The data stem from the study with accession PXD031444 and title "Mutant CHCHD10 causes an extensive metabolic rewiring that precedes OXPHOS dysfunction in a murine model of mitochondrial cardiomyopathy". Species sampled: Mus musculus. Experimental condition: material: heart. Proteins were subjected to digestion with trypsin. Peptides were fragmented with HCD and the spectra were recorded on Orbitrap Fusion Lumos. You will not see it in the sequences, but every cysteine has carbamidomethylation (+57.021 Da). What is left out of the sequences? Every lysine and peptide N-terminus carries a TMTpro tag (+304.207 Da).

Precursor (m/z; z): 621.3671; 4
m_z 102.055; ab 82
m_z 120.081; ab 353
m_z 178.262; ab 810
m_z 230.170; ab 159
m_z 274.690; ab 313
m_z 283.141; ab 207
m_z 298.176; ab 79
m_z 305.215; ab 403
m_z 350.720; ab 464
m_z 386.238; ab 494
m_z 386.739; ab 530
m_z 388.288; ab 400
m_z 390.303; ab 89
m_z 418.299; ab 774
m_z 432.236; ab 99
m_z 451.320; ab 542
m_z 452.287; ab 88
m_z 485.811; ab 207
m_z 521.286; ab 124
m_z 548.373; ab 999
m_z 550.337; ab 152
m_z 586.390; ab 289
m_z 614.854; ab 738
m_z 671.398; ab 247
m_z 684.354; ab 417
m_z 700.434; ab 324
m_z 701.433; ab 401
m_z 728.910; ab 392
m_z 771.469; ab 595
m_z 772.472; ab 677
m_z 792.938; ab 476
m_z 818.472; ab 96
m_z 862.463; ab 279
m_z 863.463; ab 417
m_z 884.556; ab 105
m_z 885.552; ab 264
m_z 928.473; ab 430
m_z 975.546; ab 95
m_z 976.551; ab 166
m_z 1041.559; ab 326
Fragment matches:
451.320,y1
548.373,y2
274.690,y2²⁺
521.286,b2
684.354,b3
928.473,b5
1041.559,b6
298.176,internal-PTV
102.055,E immonium
120.081,F immonium
305.215,whole tag
Peptide: ESYPFLPTVIDGVVLPK (probable, 90%)
Modified residues: only the fixed ones
Molecular formula: C106[13C]14H190N20[15N]4O31
Monoisotopic mass: 2481.4380 Da
Backbone bonds with an ion: 6 of 16
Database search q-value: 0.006
Protein: Carboxylesterase 1D (Ces1d, Q8VCT4)
Protein positions: 313-329